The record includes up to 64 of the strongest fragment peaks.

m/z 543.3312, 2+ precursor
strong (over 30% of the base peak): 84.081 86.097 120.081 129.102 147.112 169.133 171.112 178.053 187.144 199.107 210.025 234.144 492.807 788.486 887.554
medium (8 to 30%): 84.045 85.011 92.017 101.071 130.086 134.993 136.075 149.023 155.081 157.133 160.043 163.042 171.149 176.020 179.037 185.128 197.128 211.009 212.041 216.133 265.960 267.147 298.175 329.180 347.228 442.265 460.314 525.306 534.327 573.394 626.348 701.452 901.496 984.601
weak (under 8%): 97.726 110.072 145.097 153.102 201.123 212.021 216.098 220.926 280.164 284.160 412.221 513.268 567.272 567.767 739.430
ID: TPVSQIILSK
Posterior probability: 99%
Lower-ranked matches: none close
Calculated mass: 1084.6492 Da | Precursor error: -1.3 ppm | Bonds covered: 9 of 9 | Protein match: Pre-mRNA-splicing factor Slu7 (Slu7, Q9VAQ7) | Species: Drosophila melanogaster | Residues the ladder does not order: none
Peak assignments:
| m/z | ion |
|---|---|
| 84.045 | imm(Q-NH3) |
| 84.081 | imm(K-NH3) |
| 86.097 | imm(L/I) |
| 101.071 | imm(Q) |
| 129.102 | y1-H2O |
| 130.086 | y1-NH3 |
| 147.112 | y1 |
| 169.133 | int(PV-CO) |
| 171.112 | a2 |
| 197.128 | int(PV) |
| 199.107 | b2 |
| 201.123 | int(LS) |
| 216.098 | int(SQ) |
| 216.133 | y2-H2O |
| 234.144 | y2 |
| 280.164 | b3-H2O |
| 284.160 | int(PVS) |
| 298.175 | b3 |
| 329.180 | int(SQI) |
| 347.228 | y3 |
| 412.221 | int(PVSQ) |
| 442.265 | int(SQII) |
| 460.314 | y4 |
| 492.807 | y9^2 |
| 513.268 | b5 |
| 534.327 | precursor-H2O^2 |
| 573.394 | y5 |
| 626.348 | b6 |
| 701.452 | y6 |
| 739.430 | b7 |
| 788.486 | y7 |
| 887.554 | y8 |
| 984.601 | y9 |

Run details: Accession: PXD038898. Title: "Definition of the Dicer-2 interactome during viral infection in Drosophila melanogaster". The sample is from Drosophila melanogaster. The sample: material: whole adult flies; extract: anti-GFP immunoprecipitate. The digest was prepared with trypsin. MS used: Q Exactive.